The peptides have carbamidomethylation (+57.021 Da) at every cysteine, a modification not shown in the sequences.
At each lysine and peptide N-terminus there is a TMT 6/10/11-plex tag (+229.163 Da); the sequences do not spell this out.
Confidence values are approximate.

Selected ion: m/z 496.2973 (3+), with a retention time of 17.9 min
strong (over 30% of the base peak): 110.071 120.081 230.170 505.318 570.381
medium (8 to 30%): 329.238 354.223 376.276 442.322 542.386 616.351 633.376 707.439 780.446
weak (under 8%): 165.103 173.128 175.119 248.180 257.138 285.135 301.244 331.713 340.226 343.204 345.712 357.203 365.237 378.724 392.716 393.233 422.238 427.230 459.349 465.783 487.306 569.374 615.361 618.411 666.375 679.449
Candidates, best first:
1. VIQHFQEK - high, 99%
Modifications: only the fixed ones; Theoretical neutral mass: 1485.8709 Da; Precursor error: -0.6 ppm; From protein: Amyloid-beta precursor protein (APP, P05067); Location: 431-438; Neutral mass: 1485.870 Da; Termini: one end was not made by the enzyme; Residues the ladder does not order: none
Peak identities: 110.071 (immonium H) | 120.081 (immonium F) | 230.170 (whole tag) | 257.138 (internal HF-CO) | 285.135 (internal HF) | 301.244 (a1) | 329.238 (b1) | 345.712 (b4-NH3²⁺) | 354.223 (b4²⁺) | 376.276 (y1) | 442.322 (b2) | 487.306 (y2-H2O) | 505.318 (y2) | 542.386 (a3) | 570.381 (b3) | 615.361 (y3-H2O) | 616.351 (y3-NH3) | 633.376 (y3) | 679.449 (a4) | 707.439 (b4) | 780.446 (y4)

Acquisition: The sample under study is from Homo sapiens. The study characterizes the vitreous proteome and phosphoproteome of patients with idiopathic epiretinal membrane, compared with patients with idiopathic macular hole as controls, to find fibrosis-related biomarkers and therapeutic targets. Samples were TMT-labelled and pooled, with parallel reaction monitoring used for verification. Conditions of this sample: material: vitreous humor. Proteins were subjected to digestion with trypsin. Peptides were fragmented with HCD and the spectra were recorded on Orbitrap Exploris 480.